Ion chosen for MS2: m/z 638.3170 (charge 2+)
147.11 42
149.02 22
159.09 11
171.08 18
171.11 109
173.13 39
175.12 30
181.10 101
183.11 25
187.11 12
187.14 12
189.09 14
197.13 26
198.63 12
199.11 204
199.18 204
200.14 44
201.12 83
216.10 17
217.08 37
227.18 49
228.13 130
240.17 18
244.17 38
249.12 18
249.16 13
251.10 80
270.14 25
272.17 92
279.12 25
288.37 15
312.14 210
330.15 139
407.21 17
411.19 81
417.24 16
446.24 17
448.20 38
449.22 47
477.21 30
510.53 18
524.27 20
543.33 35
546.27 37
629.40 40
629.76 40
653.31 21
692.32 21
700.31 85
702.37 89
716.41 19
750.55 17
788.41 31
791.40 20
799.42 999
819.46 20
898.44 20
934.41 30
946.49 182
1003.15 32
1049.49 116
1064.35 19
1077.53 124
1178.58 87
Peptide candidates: {"PTMFPPTDLEK": "99%"}
Formula: C58H90N12O18S; Share of listed intensity explained: 60%; Bond coverage: 6 of 10; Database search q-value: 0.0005; Protein's organism: Mus musculus; Residues whose order the peaks leave open: P6-E10
Identified fragments:
799.42  y(7)
312.14  b(3)-H2O
199.11  b(2)
946.49  y(8)
330.15  b(3)
1077.53  y(9)
171.11  a(2)
181.10  b(2)-H2O
702.37  y(6)
1178.58  y(10)
411.19  internal PPTD
449.22  a(4)
147.11  y(1)
217.08  internal TD
477.21  b(4)
279.12  internal MF
653.31  b(6)-H2O
524.27  internal PPTDL
189.09  internal TD-CO

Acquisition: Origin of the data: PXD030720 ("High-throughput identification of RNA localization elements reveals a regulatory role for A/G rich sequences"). The sample analysed here came from Mus musculus. Sample conditions: material: RNA pull-down eluate from differentiated neuronal cell lysate; extract: desthiobiotinylated RNA affinity purification. The protease used was trypsin. Source instrument: Q Exactive HF. Peaks come from MaxQuant's processed lists, in which most multiply charged fragments are given as 1+.